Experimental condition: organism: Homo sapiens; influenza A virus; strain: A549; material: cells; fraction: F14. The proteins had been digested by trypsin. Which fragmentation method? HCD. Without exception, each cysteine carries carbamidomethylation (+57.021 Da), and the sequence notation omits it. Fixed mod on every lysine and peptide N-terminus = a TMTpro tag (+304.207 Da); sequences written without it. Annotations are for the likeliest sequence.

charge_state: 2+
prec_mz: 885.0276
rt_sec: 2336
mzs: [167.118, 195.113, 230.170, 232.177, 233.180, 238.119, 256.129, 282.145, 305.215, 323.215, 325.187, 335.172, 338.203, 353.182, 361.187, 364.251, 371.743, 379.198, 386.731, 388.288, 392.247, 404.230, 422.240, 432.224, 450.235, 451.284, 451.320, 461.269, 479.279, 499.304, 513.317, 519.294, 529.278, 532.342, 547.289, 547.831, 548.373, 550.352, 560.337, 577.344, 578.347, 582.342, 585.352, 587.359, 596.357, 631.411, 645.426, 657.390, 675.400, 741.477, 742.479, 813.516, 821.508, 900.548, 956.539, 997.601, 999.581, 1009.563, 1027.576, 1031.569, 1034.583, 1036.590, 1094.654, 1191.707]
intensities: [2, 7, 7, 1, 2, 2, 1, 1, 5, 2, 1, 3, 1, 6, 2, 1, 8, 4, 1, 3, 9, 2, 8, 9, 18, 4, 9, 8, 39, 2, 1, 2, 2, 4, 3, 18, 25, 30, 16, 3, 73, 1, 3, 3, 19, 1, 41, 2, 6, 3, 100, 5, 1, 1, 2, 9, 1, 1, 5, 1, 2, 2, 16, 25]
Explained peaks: {"451.320": "y1 +K", "548.373": "y2 +P", "645.426": "y3 +P", "742.479": "y4 +P", "813.516": "y5 +A", "900.548": "y6 +S", "997.601": "y7 +P", "499.304": "y7++", "1094.654": "y8 +P", "547.831": "y8++", "1191.707": "y9 +P", "596.357": "y9++", "392.247": "b1 +S", "479.279": "b2 +S", "578.347": "b3 +V", "675.400": "b4 +P", "956.539": "b7 +PPS", "1027.576": "b8 +A", "461.269": "b2-H2O", "560.337": "b3-H2O", "657.390": "b4-H2O", "1009.563": "b8-H2O", "364.251": "a1", "451.284": "a2", "550.352": "a3", "999.581": "a8", "167.118": "int. PP-CO", "195.113": "int. PP", "238.119": "int. PSA-H2O", "256.129": "int. PSA", "282.145": "int. PPS", "353.182": "int. PPSA", "379.198": "int. PPPS", "450.235": "int. PPPSA", "547.289": "int. PPPSAP", "305.215": "whole tag"}
Candidate: SSVPPPSAPPPK
Probability correct: 0.99
Chemical formula: C69[13C]14H135N15[15N]4O22
Bond coverage: 11 of 11
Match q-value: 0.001
Organism: Homo sapiens
Cleavage: one end was not made by the enzyme
Residues whose order the peaks leave open: none